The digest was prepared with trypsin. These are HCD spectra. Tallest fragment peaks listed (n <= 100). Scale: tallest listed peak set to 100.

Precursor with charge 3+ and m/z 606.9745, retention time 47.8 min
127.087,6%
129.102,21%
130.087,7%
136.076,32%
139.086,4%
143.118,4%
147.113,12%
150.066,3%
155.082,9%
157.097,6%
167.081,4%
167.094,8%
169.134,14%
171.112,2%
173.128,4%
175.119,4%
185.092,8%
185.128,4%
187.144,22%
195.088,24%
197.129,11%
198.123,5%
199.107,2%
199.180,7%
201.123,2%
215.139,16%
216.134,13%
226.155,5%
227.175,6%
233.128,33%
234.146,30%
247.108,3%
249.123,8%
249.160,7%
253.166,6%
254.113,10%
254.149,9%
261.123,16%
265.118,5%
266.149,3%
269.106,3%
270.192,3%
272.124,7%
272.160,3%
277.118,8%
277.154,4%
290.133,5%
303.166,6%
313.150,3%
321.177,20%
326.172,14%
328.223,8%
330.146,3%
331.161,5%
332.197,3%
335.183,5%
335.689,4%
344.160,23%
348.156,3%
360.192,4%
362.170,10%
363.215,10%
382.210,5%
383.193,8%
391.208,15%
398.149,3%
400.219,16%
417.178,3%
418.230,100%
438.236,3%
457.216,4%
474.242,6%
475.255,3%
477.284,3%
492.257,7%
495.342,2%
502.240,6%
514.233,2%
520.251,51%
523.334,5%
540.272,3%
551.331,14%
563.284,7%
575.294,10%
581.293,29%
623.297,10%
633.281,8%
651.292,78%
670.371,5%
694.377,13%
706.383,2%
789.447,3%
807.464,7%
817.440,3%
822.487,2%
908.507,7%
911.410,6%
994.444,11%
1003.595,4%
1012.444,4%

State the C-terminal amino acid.
Lysine, K.

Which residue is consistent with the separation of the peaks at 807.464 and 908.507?
The spacing comes out at 101.043. That corresponds to threonine (T), residue mass 101.048.

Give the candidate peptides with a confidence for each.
{"HGPVEMPYTLLYPSSK": "99%"}

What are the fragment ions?
127.087 (internal GP-CO); 129.102 (y1-H2O); 130.087 (y1-NH3); 136.076 (Y immonium); 147.113 (y1); 155.082 (internal GP); 157.097 (internal PS-CO); 167.081 (internal PS-H2O); 167.094 (a2); 169.134 (internal PV-CO); 185.092 (internal PS); 187.144 (internal TL-CO); 195.088 (b2); 197.129 (internal PV); 199.180 (internal LL-CO); 215.139 (internal TL); 216.134 (y2-H2O); 227.175 (internal LL); 233.128 (internal PY-CO); 234.146 (y2); 247.108 (internal YT-H2O); 249.160 (internal LY-CO); 254.113 (internal PSS-H2O); 254.149 (internal GPV); 261.123 (internal PY); 265.118 (internal YT); 272.124 (internal PSS); 277.154 (internal LY); 303.166 (y3-H2O); 321.177 (y3); 326.172 (internal PVE); 328.223 (internal TLL); 330.146 (internal YPS-H2O); 344.160 (internal PYT-H2O); 348.156 (internal YPS); 362.170 (internal PYT); 363.215 (a4); 383.193 (internal GPVE); 391.208 (b4); 400.219 (y4-H2O); 418.230 (y4); 475.255 (internal PYTL); 492.257 (a5); 502.240 (b5-H2O); 520.251 (b5); 581.293 (y5); 623.297 (a6); 633.281 (b6-H2O); 651.292 (b6); 694.377 (y6); 789.447 (y7-H2O); 807.464 (y7); 908.507 (y8); 911.410 (b8); 994.444 (b9-H2O)